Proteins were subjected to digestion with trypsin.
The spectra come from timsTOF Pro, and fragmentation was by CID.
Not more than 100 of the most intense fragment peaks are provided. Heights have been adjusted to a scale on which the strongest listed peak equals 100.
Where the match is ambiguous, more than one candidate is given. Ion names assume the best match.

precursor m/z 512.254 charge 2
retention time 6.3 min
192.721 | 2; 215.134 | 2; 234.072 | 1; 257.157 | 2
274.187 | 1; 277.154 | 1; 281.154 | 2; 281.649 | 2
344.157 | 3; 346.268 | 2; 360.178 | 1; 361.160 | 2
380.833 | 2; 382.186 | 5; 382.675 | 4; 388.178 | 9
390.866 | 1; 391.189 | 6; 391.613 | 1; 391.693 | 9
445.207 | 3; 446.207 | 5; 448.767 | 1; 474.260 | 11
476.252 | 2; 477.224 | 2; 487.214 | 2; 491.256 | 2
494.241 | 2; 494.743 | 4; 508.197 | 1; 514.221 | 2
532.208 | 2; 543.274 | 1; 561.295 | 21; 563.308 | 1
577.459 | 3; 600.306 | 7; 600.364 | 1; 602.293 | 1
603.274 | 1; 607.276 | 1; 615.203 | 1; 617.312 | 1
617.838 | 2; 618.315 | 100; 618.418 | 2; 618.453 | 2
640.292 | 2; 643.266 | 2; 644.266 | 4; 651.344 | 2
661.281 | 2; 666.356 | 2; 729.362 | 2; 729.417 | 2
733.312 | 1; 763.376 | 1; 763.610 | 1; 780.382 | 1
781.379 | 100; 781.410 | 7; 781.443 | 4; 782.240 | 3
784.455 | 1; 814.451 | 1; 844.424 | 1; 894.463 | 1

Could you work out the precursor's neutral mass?
1022.493 Da, where the mass equals 2 times (m/z − 1.00728).

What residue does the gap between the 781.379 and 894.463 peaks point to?
The difference is 113.084, which corresponds to leucine or isoleucine (L/I), residue mass 113.084.

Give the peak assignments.
618.315 y(6), 781.379 y(7), 561.295 y(5), 474.260 y(4), 388.178 b(3)-H2O, 600.306 y(6)-H2O, 391.189 y(7)^2, 382.186 y(7)-H2O^2, 382.675 y(7)-NH3^2, 445.207 b(4)-H2O, 661.281 b(6)-H2O, 281.154 y(5)^2, 215.134 a(2), 257.157 y(2)-NH3, 763.376 y(7)-H2O, 274.187 y(2), 894.463 y(8), 277.154 int. LY

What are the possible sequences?
1. ELYGSEAVR | confident